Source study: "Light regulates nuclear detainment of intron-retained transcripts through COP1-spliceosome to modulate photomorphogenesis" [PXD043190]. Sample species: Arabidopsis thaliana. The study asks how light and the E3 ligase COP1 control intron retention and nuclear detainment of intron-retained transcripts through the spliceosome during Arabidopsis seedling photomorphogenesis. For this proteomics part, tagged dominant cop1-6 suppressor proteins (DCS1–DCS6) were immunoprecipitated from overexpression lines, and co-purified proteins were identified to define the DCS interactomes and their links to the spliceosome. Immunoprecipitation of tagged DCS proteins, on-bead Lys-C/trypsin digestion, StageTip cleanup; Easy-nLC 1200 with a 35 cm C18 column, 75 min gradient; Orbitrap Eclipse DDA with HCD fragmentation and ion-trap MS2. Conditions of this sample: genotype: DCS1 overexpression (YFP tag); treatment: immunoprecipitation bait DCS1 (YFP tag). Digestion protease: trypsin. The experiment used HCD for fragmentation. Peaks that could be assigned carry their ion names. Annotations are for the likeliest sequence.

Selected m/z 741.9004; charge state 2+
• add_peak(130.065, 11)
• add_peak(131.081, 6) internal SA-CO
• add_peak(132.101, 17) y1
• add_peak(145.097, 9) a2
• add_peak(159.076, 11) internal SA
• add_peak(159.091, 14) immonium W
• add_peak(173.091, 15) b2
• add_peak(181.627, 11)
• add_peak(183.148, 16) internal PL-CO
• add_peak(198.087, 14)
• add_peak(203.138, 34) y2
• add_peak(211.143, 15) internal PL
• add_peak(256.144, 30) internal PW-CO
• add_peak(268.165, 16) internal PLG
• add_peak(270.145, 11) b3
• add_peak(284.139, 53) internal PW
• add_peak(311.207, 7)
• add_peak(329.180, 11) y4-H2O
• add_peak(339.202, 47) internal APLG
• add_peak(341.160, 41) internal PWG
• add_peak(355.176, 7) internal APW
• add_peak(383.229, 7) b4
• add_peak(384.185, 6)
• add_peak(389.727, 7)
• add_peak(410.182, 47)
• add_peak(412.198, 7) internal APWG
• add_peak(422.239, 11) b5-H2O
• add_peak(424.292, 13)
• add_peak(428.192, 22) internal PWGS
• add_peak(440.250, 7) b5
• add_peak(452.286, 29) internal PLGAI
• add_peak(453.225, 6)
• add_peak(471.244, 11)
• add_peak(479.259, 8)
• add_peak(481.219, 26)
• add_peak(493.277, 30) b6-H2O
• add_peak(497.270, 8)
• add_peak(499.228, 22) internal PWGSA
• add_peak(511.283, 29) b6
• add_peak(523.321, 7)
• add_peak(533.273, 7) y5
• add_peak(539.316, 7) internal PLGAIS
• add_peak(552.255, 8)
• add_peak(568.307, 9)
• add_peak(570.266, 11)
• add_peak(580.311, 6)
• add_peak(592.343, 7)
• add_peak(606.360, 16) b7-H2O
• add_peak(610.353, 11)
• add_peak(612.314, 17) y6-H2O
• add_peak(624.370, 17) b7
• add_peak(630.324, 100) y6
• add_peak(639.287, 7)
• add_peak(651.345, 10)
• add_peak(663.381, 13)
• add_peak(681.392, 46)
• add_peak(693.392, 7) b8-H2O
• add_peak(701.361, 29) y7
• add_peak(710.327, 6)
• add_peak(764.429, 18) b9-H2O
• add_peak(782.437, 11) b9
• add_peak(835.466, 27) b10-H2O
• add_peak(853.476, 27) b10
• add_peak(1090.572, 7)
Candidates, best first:
1. TAPLGAISAAPWGSAL (prob. 99%)
PTMs: none; Chemical formula: C68H107N17O20; Matched intensity: 71%; Cleavages seen: 11 of 15; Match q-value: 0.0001; Precursor neutral mass: 1481.786 Da